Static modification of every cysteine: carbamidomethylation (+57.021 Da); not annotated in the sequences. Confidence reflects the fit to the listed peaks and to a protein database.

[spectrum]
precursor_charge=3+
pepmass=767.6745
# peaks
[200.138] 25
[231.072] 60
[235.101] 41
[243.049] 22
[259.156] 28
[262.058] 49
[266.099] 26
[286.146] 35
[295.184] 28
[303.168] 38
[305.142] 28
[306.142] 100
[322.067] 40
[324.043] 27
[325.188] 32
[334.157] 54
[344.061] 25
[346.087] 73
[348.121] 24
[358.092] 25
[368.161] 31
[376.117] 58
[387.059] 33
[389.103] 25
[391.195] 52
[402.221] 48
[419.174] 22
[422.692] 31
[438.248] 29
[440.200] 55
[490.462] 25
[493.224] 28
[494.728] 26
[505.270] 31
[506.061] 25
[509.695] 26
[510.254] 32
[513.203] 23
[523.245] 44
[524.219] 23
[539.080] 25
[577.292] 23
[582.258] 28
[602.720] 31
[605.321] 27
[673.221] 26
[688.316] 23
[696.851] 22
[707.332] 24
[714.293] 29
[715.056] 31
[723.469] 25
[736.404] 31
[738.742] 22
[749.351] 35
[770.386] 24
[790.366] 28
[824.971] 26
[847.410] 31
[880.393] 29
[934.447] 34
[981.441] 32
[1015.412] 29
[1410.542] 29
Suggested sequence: FWLNGLEDDETTMMNIDEK
Certainty: 0.60
Measured neutral mass: 2300.002 Da
Marked peaks:
* 749.351 = y6
* 880.393 = y7
* 981.441 = y8
* 334.157 = b2

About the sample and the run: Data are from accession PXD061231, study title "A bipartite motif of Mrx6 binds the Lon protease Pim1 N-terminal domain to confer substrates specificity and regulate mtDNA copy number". The sample was sourced from Saccharomyces cerevisiae. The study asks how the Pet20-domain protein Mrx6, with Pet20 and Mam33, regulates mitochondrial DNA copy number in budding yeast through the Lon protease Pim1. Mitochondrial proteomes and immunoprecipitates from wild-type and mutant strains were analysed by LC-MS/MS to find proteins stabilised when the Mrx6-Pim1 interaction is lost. The sample: material: mitochondria. Proteolytic enzyme: trypsin. The mass spectrometer was impact II. Processing: isotope clusters collapsed and converted to charge 1; other peaks left as measured.